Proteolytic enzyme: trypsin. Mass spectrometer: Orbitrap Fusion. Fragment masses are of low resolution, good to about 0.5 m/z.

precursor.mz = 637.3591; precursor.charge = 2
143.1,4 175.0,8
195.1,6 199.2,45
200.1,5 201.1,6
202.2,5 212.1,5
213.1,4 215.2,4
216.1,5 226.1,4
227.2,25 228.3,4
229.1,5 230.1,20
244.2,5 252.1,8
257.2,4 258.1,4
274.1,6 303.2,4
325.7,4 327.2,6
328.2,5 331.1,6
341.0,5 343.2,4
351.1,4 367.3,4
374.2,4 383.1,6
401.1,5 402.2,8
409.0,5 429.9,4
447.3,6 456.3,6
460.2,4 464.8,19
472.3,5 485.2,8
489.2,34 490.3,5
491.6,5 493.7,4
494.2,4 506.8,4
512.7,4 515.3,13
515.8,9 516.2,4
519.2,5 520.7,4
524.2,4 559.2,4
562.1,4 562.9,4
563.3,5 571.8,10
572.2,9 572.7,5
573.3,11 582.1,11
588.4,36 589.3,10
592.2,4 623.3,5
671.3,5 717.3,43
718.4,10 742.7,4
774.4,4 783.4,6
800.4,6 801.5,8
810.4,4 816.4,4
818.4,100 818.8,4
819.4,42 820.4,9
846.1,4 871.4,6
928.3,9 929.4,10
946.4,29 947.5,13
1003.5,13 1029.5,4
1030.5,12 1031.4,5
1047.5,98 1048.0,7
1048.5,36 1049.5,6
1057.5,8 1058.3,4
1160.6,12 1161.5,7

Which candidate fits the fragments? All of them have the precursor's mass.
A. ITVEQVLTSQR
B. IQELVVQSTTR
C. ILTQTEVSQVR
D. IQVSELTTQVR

C: ILTQTEVSQVR. b and y ions matched to peaks: 7 for A, 4 for B, 14 for C and 7 for D.

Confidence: 0.99
Ion assignments: 175.0 = y1; 274.1 = y2; 402.2 = y3; 489.2 = y4; 588.4 = y5; 717.3 = y6; 818.4 = y7; 946.4 = y8; 1047.5 = y9; 1160.6 = y10; 227.2 = b2; 456.3 = b4; 257.2 = y2-NH3; 472.3 = y4-NH3; 800.4 = y7-H2O; 929.4 = y8-NH3; 464.8 = y8-H2O^2+; 1029.5 = y9-H2O; 1030.5 = y9-NH3; 515.3 = y9-H2O^2+; 571.8 = y10-H2O^2+; 199.2 = a2; 490.3 = y4 isotope; 589.3 = y5 isotope; 718.4 = y6 isotope; 947.5 = y8 isotope; 1031.4 = y9-NH3 isotope; 1161.5 = y10 isotope